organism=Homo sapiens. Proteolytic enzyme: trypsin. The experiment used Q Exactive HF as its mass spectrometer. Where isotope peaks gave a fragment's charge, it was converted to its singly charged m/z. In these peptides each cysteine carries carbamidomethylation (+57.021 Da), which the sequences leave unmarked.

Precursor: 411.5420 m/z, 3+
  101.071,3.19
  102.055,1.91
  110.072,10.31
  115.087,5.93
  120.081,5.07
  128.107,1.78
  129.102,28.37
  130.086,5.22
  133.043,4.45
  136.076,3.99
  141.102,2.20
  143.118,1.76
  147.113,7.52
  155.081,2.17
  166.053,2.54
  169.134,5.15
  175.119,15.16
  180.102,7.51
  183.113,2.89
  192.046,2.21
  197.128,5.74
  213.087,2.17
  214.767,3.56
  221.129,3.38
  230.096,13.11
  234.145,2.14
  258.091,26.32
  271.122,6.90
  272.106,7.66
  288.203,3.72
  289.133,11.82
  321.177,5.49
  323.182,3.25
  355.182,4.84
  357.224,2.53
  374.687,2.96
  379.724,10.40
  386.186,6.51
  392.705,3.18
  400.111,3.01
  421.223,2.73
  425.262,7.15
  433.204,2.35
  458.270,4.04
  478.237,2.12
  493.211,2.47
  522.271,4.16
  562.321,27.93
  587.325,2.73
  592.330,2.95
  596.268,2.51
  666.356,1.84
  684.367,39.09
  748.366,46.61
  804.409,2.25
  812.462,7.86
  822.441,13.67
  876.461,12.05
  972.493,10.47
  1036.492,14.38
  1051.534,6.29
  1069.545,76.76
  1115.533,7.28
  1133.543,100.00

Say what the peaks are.
imm E at 102.06, imm C(cam) at 133.04, a2 at 169.13, y1 at 175.12, b2 at 197.13, y3-CH4SO at 357.22, y6++ at 374.69, internal PCK at 386.19, y3 at 421.22, y4-CH4SO at 458.27, y4 at 522.27, y6-CH4SO at 684.37, y6 at 748.37, y7-CH4SO at 812.46, y7 at 876.46, y8-CH4SO at 972.49, y8 at 1036.49, y9-CH4SO at 1069.55, y9-H2O at 1115.53, y9 at 1133.54

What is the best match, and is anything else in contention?
VPCKPETVM[Oxidation]R
Reliability: 99%

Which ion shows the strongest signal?
Ion: y9. m/z: 1133.543. Corresponds to the last 9 residues (PCKPETVMR), charge 1+.

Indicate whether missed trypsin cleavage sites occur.
Zero missed sites.

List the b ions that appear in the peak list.
b2.